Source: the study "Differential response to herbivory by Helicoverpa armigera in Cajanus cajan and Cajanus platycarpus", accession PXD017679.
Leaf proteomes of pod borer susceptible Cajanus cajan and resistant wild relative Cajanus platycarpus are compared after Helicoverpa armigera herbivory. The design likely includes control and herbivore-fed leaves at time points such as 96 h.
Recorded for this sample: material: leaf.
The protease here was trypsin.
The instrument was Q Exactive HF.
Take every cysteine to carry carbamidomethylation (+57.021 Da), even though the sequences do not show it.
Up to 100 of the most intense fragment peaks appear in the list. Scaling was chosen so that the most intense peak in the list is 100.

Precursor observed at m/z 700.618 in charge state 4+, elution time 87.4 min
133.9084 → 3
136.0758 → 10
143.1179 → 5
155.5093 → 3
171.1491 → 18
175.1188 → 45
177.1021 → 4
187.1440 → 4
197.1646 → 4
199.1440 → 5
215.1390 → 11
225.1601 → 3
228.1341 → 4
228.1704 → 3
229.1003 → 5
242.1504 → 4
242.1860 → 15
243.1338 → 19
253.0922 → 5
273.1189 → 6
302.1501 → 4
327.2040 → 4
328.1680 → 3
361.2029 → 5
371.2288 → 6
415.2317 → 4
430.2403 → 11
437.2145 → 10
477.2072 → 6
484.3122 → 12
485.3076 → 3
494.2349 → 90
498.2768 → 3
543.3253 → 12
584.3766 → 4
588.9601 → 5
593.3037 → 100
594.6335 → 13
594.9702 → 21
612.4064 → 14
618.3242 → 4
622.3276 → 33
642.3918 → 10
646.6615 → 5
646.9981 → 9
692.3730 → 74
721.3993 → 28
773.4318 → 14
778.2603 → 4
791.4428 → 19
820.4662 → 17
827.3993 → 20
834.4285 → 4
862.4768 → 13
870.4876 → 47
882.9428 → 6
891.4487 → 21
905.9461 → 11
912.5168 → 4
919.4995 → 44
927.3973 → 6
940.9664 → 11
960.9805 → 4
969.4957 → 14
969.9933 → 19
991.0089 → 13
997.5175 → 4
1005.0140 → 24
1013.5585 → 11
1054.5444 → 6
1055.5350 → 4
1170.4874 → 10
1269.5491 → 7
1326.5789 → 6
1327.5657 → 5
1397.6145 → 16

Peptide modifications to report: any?
The answer is no.

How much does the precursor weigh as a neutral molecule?
Applying (m/z − 1.00728) × 4 yields 2798.443 Da.

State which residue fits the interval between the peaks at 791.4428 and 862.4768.
For a gap of 71.0340, the match is alanine (A), with residue mass 71.0371.

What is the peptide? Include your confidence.
KIELKPGFLMEHDENVGAVVVGFDR, 99%

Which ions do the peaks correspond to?
171.1491 is int(VV-CO), 175.1188 is y1+, 199.1440 is int(VV), 215.1390 is int(IE-CO), 225.1601 is b2-NH3+, 228.1341 is int(VGA), 242.1860 is b2+, 243.1338 is int(IE), 253.0922 is int(HD), 273.1189 is y2-NH3+, 302.1501 is int(PGF), 327.2040 is int(VGAV), 371.2288 is b3+, 415.2317 is int(PGFL), 437.2145 is y3+, 477.2072 is y4-NH3+, 484.3122 is b4+, 494.2349 is y4+, 593.3037 is y5+, 594.6335 is b15+++, 594.9702 is b15+++ 13C, 612.4064 is b5+, 622.3276 is y12-H2O++, 646.6615 is b17+++, 646.9981 is b17+++ 13C, 692.3730 is y6+, 773.4318 is y7-H2O+, 791.4428 is y7+, 834.4285 is b14++, 862.4768 is y8+, 891.4487 is b15++, 919.4995 is y9+, 960.9805 is b17-NH3++, 969.4957 is b17++, 969.9933 is b17++ 13C, 1005.0140 is b18++, 1054.5444 is b19++
Probable second peptide in the scan: KGVTVVVDNTFAPMVLSPAR, 3+, precursor 701.05. Ions: 430.2403 is y4+, 485.3076 is b5+, 543.3253 is y5+, 584.3766 is b6+, 642.3918 is y6+, 870.4876 is y8+, 912.5168 is b9+, 1013.5585 is b10+